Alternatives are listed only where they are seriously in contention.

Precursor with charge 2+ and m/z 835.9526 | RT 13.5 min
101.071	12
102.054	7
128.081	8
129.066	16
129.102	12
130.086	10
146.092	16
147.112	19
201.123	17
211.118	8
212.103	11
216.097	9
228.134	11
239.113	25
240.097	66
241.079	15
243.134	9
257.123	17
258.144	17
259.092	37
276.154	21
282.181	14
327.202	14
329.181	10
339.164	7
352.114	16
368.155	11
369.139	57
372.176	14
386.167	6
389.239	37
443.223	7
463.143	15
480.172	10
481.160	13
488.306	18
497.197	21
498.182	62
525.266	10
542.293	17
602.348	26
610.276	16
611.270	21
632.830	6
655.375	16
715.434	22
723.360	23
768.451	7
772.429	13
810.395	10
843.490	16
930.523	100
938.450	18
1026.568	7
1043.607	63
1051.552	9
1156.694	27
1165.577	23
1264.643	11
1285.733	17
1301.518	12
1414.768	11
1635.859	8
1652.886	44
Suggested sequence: QQEELLSQLNVLEK [99%]
Mass error: +1.2 ppm; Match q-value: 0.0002; Order taken from the database: none
Assignments:
101.071	12 (a1)
102.054	7 (Imm-E)
128.081	8 (?)
129.066	16 (?)
129.102	12 (y1-H2O)
130.086	10 (y1-NH3)
146.092	16 (?)
147.112	19 (y1)
201.123	17 (internal LS)
211.118	8 (?)
212.103	11 (?)
216.097	9 (internal SQ)
228.134	11 (internal LN)
239.113	25 (b2-H2O)
240.097	66 (b2-NH3)
241.079	15 (internal EE-H2O)
243.134	9 (internal EL)
257.123	17 (b2)
258.144	17 (y2-H2O)
259.092	37 (internal EE)
276.154	21 (y2)
282.181	14 (?)
327.202	14 (internal LNV)
329.181	10 (internal LSQ)
339.164	7 (?)
352.114	16 (?)
368.155	11 (b3-H2O)
369.139	57 (b3-NH3)
372.176	14 (internal EEL)
386.167	6 (b3)
389.239	37 (y3)
443.223	7 (internal SQLN)
463.143	15 (?)
480.172	10 (?)
481.160	13 (?)
488.306	18 (y4)
497.197	21 (b4-H2O)
498.182	62 (b4-NH3)
525.266	10 (?)
542.293	17 (?)
602.348	26 (y5)
610.276	16 (b5-H2O)
611.270	21 (b5-NH3)
632.830	6 (?)
655.375	16 (?)
715.434	22 (y6)
723.360	23 (b6-H2O)
768.451	7 (?)
772.429	13 (?)
810.395	10 (b7-H2O)
843.490	16 (y7)
930.523	100 (y8)
938.450	18 (b8-H2O)
1026.568	7 (?)
1043.607	63 (y9)
1051.552	9 (?)
1156.694	27 (y10)
1165.577	23 (b10-H2O)
1264.643	11 (b11-H2O)
1285.733	17 (y11)
1301.518	12 (?)
1414.768	11 (y12)
1635.859	8 (?)
1652.886	44 (?)

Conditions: The proteins were cleaved with trypsin. Run on Orbitrap Fusion Lumos.